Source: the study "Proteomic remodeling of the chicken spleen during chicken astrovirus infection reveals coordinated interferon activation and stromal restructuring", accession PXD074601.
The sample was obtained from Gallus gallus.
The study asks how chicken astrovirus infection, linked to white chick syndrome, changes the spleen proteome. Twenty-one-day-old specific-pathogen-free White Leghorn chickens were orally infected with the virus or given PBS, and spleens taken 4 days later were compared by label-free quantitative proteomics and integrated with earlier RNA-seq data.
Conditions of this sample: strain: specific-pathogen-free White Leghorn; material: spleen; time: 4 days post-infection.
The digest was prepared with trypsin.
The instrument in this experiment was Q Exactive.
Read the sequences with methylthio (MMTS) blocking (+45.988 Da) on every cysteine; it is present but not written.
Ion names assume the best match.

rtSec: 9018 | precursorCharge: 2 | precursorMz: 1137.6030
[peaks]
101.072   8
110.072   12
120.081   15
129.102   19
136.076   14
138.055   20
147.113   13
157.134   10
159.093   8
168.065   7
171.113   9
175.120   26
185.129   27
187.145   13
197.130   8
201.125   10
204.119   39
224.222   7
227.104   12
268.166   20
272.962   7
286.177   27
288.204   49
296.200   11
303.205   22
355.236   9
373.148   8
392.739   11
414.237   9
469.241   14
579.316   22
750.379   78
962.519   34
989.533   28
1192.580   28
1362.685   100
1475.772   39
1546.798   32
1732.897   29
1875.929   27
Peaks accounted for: y(1) 147.11; y(3) 303.21; y(5) 579.32; y(7) 750.38; y(9) 962.52; y(11) 1192.58; y(13) 1362.69; y(14) 1475.77; y(15) 1546.80; y(19) 1875.93; b(2) 185.13; b(3) 286.18; y(1)-H2O 129.10; y(4)-H2O 414.24; b(3)-H2O 268.17; a(2) 157.13; int LG 171.11; int ALGL 355.24; Q immonium 101.07; F immonium 120.08
Peptide matches:
- LATLGGSQALGLDDVIGNFEVGK (0.99)
Formula: C100H164N26O34
Intensity explained: 62%
Source protein: Guanine deaminase (GDA, A0A8V0YVA5)
Protein positions: 397-419
Protein's organism: Gallus gallus
Measured neutral mass: 2273.191 Da
Stretches of unproven order: L1-A2, G5-Q8, G11-L12, V15-I16, G17-N18, F19-E20, V21-G22